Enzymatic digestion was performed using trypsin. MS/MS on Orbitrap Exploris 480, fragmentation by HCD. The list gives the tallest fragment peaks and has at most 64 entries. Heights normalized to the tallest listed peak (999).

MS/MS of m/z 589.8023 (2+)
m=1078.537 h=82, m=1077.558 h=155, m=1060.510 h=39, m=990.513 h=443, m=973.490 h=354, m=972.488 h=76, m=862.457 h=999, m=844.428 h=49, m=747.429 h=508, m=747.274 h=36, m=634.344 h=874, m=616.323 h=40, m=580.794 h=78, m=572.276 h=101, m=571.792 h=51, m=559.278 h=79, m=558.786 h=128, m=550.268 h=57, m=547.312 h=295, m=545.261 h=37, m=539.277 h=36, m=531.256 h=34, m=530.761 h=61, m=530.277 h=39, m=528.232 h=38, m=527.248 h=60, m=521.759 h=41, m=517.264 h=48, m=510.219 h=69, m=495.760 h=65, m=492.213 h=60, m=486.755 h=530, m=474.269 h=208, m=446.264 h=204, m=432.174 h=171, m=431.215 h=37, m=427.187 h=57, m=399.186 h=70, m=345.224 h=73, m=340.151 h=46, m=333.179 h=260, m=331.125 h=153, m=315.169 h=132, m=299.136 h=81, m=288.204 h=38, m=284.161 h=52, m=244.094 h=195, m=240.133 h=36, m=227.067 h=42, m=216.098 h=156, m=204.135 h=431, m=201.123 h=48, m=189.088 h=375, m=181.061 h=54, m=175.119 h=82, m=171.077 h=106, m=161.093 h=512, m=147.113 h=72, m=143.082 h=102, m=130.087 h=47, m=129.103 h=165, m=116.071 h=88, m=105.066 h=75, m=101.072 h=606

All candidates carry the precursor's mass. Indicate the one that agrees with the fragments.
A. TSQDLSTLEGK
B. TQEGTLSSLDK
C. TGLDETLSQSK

Option A, TSQDLSTLEGK. Matching b and y ions: 15 for A, 3 for B and 3 for C.

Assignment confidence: confident
Fragment annotation:
- 101.072: imm(Q)
- 129.103: y1-H2O
- 130.087: y1-NH3
- 147.113: y1
- 161.093: a2
- 171.077: b2-H2O
- 189.088: b2
- 201.123: internal LS
- 204.135: y2
- 216.098: internal SQ
- 244.094: internal QD
- 299.136: b3-H2O
- 315.169: y3-H2O
- 331.125: internal SQD
- 333.179: y3
- 431.215: internal STLE
- 432.174: b4
- 446.264: y4
- 486.755: y9-H2O++
- 495.760: y9++
- 517.264: a5
- 527.248: b5-H2O
- 528.232: b5-NH3
- 530.761: y10-NH3++
- 539.277: y10++
- 545.261: b5
- 547.312: y5
- 580.794: p-H2O++
- 634.344: y6
- 747.429: y7
- 862.457: y8
- 973.490: y9-NH3
- 990.513: y9
- 1077.558: y10